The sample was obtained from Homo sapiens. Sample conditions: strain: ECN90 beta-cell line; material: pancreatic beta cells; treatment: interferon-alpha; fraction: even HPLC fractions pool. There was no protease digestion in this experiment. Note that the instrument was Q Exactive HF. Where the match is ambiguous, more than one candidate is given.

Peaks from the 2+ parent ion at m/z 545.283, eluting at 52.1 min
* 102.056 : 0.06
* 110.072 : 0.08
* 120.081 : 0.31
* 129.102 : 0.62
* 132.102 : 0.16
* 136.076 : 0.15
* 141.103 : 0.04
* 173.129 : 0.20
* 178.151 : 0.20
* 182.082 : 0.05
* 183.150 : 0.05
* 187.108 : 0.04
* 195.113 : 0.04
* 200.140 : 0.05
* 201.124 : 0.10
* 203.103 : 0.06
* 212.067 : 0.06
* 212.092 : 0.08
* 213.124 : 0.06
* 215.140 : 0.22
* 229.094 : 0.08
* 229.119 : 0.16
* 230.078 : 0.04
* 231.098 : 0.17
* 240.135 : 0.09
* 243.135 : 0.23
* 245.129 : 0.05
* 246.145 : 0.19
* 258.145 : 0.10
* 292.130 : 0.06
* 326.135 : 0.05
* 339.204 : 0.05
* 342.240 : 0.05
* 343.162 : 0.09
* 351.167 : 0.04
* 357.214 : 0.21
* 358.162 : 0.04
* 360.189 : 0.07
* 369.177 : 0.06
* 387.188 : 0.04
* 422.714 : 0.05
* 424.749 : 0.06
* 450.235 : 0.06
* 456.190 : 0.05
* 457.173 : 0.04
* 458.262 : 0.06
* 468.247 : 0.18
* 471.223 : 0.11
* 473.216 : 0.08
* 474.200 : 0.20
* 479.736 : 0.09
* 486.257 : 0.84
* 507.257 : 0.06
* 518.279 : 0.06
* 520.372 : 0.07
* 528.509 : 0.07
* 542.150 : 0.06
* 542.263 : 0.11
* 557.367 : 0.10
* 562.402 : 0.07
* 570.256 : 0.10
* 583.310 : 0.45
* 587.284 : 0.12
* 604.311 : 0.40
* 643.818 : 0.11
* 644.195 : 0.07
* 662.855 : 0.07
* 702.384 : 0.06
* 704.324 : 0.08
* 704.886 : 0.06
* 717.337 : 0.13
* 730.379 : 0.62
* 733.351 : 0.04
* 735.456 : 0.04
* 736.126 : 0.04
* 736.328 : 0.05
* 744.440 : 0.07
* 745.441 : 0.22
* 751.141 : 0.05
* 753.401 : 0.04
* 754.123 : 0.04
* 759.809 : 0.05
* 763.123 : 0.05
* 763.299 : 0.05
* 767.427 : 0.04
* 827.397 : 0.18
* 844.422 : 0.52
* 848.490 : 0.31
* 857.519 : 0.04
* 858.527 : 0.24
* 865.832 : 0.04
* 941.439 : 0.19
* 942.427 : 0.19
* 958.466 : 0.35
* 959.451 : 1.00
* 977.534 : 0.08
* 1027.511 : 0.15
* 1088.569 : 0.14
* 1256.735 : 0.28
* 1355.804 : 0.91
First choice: KEVEPFNNI (0.99)
PTMs: none
Calculated monoisotopic mass: 1088.5502 Da
Matched intensity: 41%
Bond coverage: 7 of 8
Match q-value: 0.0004
Protein: Structural maintenance of chromosomes flexible hinge domain-containing protein 1 (SMCHD1, A6NHR9)
Location: 366-374
Organism: Homo sapiens
Neutral mass: 1088.551 Da
Order not shown by the fragments: K1-E2
Identified fragments:
ion	m/z
imm(E)	102.056
imm(F)	120.081
y1+	132.102
y2-NH3+	229.119
b2-H2O+	240.135
y2+	246.145
b2+	258.145
b3-H2O+	339.204
y3-NH3+	343.162
b3+	357.214
int(EVE)	358.162
y3+	360.189
b7++	422.714
a4+	458.262
b4-H2O+	468.247
b8-NH3++	471.223
int(PFNN)	473.216
b8++	479.736
b4+	486.257
y4+	507.257
b5+	583.310
y5-NH3+	587.284
y5+	604.311
a6+	702.384
b6+	730.379
y6+	733.351
b7-NH3+	827.397
b7+	844.422
b8-NH3+	941.439
b8+	958.466